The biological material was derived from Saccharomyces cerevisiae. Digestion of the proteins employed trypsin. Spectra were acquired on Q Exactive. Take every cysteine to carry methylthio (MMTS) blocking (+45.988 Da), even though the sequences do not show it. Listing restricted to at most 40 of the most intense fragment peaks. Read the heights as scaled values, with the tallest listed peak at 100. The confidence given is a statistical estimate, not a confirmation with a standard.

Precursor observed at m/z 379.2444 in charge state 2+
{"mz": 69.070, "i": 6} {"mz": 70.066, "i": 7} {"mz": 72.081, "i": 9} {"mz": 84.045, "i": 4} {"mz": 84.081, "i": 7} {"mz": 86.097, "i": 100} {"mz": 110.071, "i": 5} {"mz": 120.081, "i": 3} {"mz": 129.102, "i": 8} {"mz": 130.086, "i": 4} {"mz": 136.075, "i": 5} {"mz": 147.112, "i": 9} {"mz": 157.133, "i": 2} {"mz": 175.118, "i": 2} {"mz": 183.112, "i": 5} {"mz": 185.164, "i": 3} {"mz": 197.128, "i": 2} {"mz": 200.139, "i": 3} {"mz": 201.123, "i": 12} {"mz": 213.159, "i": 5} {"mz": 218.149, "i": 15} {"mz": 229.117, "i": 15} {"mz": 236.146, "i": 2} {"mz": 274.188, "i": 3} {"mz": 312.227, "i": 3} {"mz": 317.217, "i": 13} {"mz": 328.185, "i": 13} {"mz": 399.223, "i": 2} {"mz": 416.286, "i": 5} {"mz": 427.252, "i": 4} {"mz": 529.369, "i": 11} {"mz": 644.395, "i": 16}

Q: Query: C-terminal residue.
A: Residue: lysine (K).

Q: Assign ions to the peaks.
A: 72.081 = V immonium, 84.081 = K-NH3 immonium, 86.097 = L/I immonium, 129.102 = y_1-H2O, 130.086 = y_1-NH3, 147.112 = y_1, 185.164 = int(LV-CO), 200.139 = y_2-H2O, 201.123 = a_2, 213.159 = int(LV), 218.149 = y_2, 229.117 = b_2, 312.227 = int(LVV), 317.217 = y_3, 328.185 = int(DLV), 416.286 = y_4, 427.252 = int(DLVV), 529.369 = y_5, 644.395 = y_6

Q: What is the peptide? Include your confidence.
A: IDLVVAK (confidence 99%)

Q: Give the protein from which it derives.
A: Phosphoacetylglucosamine mutase (PCM1, P38628), residues 507 to 513.

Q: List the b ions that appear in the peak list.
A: b2.

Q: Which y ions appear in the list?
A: y1, y2, y3, y4, y5 and y6.